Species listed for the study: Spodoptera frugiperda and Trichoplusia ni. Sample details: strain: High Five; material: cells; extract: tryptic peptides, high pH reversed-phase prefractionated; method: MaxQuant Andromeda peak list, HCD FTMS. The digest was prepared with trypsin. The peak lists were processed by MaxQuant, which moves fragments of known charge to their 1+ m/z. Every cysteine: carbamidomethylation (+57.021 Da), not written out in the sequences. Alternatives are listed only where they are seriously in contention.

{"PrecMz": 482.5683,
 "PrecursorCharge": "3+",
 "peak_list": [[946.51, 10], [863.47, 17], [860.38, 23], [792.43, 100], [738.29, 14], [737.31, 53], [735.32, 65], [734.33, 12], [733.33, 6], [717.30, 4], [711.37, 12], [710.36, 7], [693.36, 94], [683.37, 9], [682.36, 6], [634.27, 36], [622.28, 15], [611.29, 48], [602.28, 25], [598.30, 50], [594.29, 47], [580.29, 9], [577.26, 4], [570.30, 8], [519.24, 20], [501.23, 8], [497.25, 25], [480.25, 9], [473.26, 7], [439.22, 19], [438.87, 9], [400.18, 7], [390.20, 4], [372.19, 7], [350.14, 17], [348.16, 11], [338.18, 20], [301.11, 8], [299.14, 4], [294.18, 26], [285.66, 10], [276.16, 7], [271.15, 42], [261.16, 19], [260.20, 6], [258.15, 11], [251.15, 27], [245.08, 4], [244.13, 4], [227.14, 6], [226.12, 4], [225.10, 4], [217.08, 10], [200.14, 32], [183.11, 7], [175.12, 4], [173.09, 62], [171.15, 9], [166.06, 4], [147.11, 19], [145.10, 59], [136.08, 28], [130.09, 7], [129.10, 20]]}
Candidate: LHSPYLTDEENK
Estimated confidence: 99%
Alternatives: none
Modified residues: none; Formula: C63H96N16O23; Calculated monoisotopic mass: 1444.6834 Da; Explained intensity: 29%; Protein match: 6-pyruvoyl tetrahydrobiopterin synthase (LOC113501683, A0A7E5WE04); Position in protein: 21-32; Taxon: Trichoplusia ni; Observed mass: 1444.683 Da; Residues the ladder does not order: L1-H2, P4-Y5
Identified fragments: 129.10 y1-H2O; 130.09 y1-NH3; 136.08 immonium Y; 147.11 y1; 244.13 y2-NH3; 251.15 b2; 261.16 y2; 338.18 b3; 348.16 internal-SPY; 372.19 y3-H2O; 390.20 y3; 501.23 y4-H2O; 519.24 y4; 570.30 a5; 580.29 b5-H2O; 598.30 b5; 634.27 y5; 717.30 y6-H2O; 735.32 y6